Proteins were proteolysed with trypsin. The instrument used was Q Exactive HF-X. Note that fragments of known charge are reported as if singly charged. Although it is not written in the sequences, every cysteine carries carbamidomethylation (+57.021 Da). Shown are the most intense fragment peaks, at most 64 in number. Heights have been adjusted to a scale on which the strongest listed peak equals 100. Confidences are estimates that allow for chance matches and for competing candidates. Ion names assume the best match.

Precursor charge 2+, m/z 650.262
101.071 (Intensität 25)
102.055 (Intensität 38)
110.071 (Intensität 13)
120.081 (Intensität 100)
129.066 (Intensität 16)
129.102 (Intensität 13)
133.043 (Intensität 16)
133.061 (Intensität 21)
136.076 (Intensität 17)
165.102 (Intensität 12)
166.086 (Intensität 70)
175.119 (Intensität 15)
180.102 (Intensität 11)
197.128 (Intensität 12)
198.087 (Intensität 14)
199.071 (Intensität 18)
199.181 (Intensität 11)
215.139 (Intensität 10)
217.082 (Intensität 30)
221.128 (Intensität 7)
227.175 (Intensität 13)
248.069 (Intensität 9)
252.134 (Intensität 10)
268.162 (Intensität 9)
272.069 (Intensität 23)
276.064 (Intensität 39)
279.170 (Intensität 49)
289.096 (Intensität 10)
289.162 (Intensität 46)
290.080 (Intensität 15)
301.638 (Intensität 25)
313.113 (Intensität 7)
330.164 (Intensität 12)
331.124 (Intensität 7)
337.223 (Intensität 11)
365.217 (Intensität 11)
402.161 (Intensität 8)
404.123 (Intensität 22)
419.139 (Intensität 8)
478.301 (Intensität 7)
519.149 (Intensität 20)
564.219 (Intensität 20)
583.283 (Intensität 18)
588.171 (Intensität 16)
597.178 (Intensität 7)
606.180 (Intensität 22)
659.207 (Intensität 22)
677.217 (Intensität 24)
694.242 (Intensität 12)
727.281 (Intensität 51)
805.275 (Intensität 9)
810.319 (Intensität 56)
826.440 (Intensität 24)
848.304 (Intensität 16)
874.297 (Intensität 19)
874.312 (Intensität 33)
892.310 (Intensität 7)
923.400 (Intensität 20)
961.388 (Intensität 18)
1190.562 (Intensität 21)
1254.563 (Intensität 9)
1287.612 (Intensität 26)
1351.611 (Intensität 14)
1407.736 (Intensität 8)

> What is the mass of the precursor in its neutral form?
In daltons, 1298.509, from (m/z − 1.00728) × 2.

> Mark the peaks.
166.086 [y1 +F], 279.170 [y2 +L], 276.064 [b2 +DC], 404.123 [b3 +Q], 519.149 [b4 +D], 606.180 [b5 +S], 677.217 [b6 +A], 805.275 [b7 +Q], 892.310 [b8 +S], 588.171 [b5-H2O], 659.207 [b6-H2O], 874.297 [b8-H2O], 248.069 [a2], 313.113 [int. QDS-H2O], 330.164 [int. SEL], 331.124 [int. QDS], 402.161 [int. QDSA], 101.071 [Q immonium], 102.055 [E immonium], 120.081 [F immonium], 133.043 [C(cam) immonium]

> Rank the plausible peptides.
1. DCQDSAQSELF (99%)

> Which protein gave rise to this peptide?
Vitronectin (vtn.L, C5H606), residues 267 to 277 (not unique: other genes encoding it, 1).

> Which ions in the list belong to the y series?
y1 and y2.

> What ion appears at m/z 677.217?
The signal at m/z 677.217 is annotated b6: the first 6 residues (DCQDSA), charge 1+.

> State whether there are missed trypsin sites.
Zero.